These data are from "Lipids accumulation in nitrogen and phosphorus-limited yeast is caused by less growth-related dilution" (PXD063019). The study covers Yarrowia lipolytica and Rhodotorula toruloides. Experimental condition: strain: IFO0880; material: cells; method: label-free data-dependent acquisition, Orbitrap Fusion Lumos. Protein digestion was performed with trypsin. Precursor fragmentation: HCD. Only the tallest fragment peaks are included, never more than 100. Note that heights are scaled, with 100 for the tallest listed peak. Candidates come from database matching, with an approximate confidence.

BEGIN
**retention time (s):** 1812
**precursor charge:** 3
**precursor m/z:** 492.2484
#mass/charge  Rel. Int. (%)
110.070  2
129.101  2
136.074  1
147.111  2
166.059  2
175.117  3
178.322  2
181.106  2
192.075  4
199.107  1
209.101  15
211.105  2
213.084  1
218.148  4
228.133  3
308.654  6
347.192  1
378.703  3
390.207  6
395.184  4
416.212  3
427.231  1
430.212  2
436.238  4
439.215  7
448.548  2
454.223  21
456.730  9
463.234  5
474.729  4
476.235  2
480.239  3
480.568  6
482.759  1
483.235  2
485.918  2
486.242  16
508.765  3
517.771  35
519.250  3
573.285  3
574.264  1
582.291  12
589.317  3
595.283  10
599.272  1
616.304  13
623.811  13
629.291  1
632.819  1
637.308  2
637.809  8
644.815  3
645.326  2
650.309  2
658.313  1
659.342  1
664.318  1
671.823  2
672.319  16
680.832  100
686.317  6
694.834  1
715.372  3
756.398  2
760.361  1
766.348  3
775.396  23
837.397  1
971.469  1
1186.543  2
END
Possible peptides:
1) LN[-17.0265]TEYRVPESQR | 0.70
2) none of these | 0.30
Observed mass: 1473.723 Da
What each peak is:
- 175.117: y1
- 390.207: y3
- 519.250: y4
- 616.304: y5
- 308.654: y5 2+
- 715.372: y6
- 436.238: y7 2+
- 517.771: y8 2+
- 582.291: y9 2+
- 632.819: y10 2+
- 211.105: b2
- 760.361: b6
- 430.212: b7 2+
- 599.272: y5-NH3
- 427.231: y7-H2O 2+
- 508.765: y8-H2O 2+
- 573.285: y9-H2O 2+
- 623.811: y10-H2O 2+
- 672.319: y11-H2O 2+
- 486.242: precursor-H2O 3+
- 136.074: immonium Y